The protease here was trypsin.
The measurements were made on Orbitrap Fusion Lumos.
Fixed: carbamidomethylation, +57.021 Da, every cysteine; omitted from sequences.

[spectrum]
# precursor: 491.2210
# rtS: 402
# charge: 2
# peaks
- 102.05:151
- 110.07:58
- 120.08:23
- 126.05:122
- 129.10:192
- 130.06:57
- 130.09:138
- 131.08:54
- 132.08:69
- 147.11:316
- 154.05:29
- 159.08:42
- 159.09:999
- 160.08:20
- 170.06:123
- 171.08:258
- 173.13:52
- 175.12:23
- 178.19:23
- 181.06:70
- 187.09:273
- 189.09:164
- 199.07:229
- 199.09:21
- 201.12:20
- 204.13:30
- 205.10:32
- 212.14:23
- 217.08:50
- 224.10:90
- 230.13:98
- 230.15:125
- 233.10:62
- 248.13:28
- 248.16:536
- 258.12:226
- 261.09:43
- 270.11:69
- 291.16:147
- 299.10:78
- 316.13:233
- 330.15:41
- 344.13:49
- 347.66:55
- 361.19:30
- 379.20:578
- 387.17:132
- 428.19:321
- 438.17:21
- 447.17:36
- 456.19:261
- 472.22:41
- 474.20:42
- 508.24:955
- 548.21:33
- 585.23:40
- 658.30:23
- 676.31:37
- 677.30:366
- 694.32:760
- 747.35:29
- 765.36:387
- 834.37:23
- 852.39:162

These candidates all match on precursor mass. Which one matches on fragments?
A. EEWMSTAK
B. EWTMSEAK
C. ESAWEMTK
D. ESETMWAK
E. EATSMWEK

(C)
Matched b and y fragment ions: 2 for A, 4 for B, 10 for C, 5 for D and 2 for E.

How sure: 99%
Fragment assignments:
y1	147.11
y2	248.16
y3	379.20
y4	508.24
y5	694.32
y5^2+	347.66
y6	765.36
y7	852.39
b2	217.08
b4	474.20
y1-18	129.10
y1-17	130.09
y2-18	230.15
y3-18	361.19
y5-18	676.31
y5-17	677.30
y6-18	747.35
y7-18	834.37
b2-18	199.07
b3-18	270.11
b4-18	456.19
b5-18	585.23
a1	102.05
a2	189.09
MT-28 internal	205.10
AW-28 internal	230.13
MT internal	233.10
AW internal	258.12
EM internal	261.09
WE internal	316.13
AWE internal	387.17
WEM internal	447.17
WEMT internal	548.21
immonium W	159.09